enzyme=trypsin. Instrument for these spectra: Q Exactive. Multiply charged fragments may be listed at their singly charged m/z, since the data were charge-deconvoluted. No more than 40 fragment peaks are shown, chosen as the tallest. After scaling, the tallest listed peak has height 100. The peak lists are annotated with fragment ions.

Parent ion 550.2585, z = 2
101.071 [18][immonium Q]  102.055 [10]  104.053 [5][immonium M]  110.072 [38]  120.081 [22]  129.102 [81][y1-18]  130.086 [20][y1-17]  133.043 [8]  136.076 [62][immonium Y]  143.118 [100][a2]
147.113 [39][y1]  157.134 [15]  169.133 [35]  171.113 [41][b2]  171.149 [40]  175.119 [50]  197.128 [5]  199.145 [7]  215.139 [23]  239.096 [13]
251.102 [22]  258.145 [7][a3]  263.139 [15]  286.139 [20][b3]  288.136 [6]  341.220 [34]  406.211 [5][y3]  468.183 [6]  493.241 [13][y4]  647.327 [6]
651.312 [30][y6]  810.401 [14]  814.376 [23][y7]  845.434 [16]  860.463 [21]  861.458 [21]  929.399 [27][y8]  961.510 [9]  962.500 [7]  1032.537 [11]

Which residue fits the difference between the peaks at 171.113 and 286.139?
A difference of 115.026 is observed; it matches aspartate (D), residue mass 115.027.

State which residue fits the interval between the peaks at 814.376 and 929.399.
With a residue mass of 115.027, aspartate (D) matches the gap of 115.023.

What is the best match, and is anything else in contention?
GLDYGTSMQK
P(correct): 99%

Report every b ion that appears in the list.
b2 and b3.

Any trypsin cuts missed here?
Missed sites: 0.